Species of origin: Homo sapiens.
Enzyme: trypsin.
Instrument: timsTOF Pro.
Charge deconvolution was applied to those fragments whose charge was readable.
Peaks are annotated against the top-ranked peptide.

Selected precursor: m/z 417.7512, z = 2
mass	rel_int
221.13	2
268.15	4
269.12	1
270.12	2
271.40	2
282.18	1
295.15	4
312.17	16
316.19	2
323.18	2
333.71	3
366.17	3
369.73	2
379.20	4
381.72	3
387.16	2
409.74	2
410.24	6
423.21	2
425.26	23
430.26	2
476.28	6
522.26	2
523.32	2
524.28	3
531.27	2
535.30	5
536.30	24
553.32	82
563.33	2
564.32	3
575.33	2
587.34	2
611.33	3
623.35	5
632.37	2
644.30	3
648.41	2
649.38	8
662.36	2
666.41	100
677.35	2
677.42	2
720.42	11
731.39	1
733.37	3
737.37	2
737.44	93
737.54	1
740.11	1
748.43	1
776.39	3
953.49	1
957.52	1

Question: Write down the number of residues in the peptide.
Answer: The peptide has 7 residues.

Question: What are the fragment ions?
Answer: 312.17 = y(2) +HR, 425.26 = y(3) +I, 553.32 = y(4) +Q, 666.41 = y(5) +I, 333.71 = y(5)++, 737.44 = y(6) +A, 282.18 = b(3) +PAI, 410.24 = b(4) +Q, 523.32 = b(5) +I, 295.15 = y(2)-NH3, 536.30 = y(4)-NH3, 649.38 = y(5)-NH3, 720.42 = y(6)-NH3

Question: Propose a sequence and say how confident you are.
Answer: PAIQIHR - very high, 99%

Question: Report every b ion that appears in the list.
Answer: b3, b4 and b5.

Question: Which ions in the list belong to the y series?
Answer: y2, y3, y4, y5 and y6.

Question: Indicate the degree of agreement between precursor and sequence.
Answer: +0.8 ppm, based on a calculated m/z of 417.7509.